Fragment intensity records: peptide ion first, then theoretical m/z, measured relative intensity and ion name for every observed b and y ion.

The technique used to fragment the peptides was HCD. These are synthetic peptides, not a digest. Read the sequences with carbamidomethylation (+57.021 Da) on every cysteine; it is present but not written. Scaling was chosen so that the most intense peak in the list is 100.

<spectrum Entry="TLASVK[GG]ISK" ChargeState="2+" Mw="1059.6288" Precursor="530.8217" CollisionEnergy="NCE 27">
<mzs>147.113 215.139 234.145 286.176 347.229 373.208 423.756 480.298 589.367 688.435 714.414 775.467 827.499 846.504 914.531 959.588</mzs>
<intensities>3.00 45.00 4.00 8.00 3.00 1.00 8.00 5.00 10.00 8.00 1.00 32.01 2.00 100.00 3.00 2.00</intensities>
<annotation>"y1" "b2" "y2" "b3" "y3" "b4" "y7++" "y8++" "y4" "y5" "b6" "y6" "b7" "y7" "b8" "y8"</annotation>
</spectrum>

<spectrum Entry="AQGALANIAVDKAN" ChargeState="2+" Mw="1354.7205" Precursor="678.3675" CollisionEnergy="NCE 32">
<mzs>133.061 200.103 204.098 257.124 328.162 332.193 441.246 447.220 512.283 546.288 617.325 626.326 730.409 739.410 810.447 844.452 909.515 915.489 1028.573 1099.611 1156.632</mzs>
<intensities>13.00 95.02 10.00 100.00 48.00 37.01 14.00 56.01 6.00 30.00 56.01 5.00 13.00 6.00 2.00 22.00 1.00 30.00 17.00 5.00 31.01</intensities>
<annotation>"y1" "b2" "y2" "b3" "b4" "y3" "b5" "y4" "b6" "y5" "y6" "b7" "y7" "b8" "b9" "y8" "b10" "y9" "y10" "y11" "y12"</annotation>
</spectrum>

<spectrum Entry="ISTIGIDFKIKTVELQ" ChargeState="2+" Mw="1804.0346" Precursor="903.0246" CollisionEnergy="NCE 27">
<mzs>147.076 201.123 260.160 302.171 389.203 415.255 472.277 585.361 695.901 700.388 717.414 752.443 773.448 802.967 829.990 830.498 846.483 958.593 1088.635 1105.662 1216.730 1220.688 1333.773 1390.794 1416.846 1545.889</mzs>
<intensities>60.01 20.00 70.02 39.99 20.00 20.00 39.99 10.00 30.00 20.00 39.99 30.00 30.00 30.00 60.01 100.00 30.00 20.00 30.00 30.00 20.00 50.00 10.00 50.00 20.00 30.00</intensities>
<annotation>"y1" "b2" "y2" "b3" "y3" "b4" "b5" "b6" "y12++" "b7" "y6" "y13++" "b14++" "y14++" "b15++" "y7" "y15++" "y8" "b10" "y9" "b11" "y10" "y11" "y12" "b13" "b14"</annotation>
</spectrum>

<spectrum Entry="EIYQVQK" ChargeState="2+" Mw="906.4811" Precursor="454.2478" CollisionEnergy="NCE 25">
<mzs>147.113 243.134 275.171 333.184 374.240 389.727 502.298 665.362 778.446</mzs>
<intensities>23.00 10.00 20.00 49.00 48.00 2.00 43.99 100.00 2.00</intensities>
<annotation>"y1" "b2" "y2" "y5++" "y3" "y6++" "y4" "y5" "y6"</annotation>
</spectrum>

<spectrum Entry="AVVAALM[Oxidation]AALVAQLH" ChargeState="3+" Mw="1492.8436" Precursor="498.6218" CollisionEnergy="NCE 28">
<mzs>156.077 171.113 269.161 270.181 397.219 468.257 485.263 525.340 567.325 662.376 680.409 743.412 751.446 814.449 822.483 969.519</mzs>
<intensities>100.00 85.01 27.00 20.00 12.00 74.02 12.00 18.01 62.99 43.99 62.01 25.00 28.00 17.00 30.00 14.00</intensities>
<annotation>"y1" "b2" "y2" "b3" "y3" "y4" "y9++" "b6" "y5" "y13++" "y6" "b8" "y7" "b9" "y8" "y9"</annotation>
</spectrum>

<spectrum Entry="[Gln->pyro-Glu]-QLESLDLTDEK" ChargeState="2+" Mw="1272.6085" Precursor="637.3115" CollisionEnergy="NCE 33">
<mzs>147.113 225.123 276.155 354.166 391.182 417.216 441.198 492.230 554.282 605.314 669.309 720.341 833.425 920.457 1049.500</mzs>
<intensities>15.00 43.99 35.01 25.00 30.00 1.00 22.00 48.00 2.00 40.99 3.00 100.00 30.00 41.99 3.00</intensities>
<annotation>"y1" "b2" "y2" "b3" "y3" "y7++" "b4" "y4" "b5" "y5" "b6" "y6" "y7" "y8" "y9"</annotation>
</spectrum>

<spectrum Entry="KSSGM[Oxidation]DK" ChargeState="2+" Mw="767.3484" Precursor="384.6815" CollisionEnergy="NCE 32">
<mzs>147.113 216.134 262.140 409.175 466.197 553.229 622.250 640.261</mzs>
<intensities>24.61 6.15 29.24 6.15 15.39 35.40 13.85 100.00</intensities>
<annotation>"y1" "b2" "y2" "y3" "y4" "y5" "b6" "y6"</annotation>
</spectrum>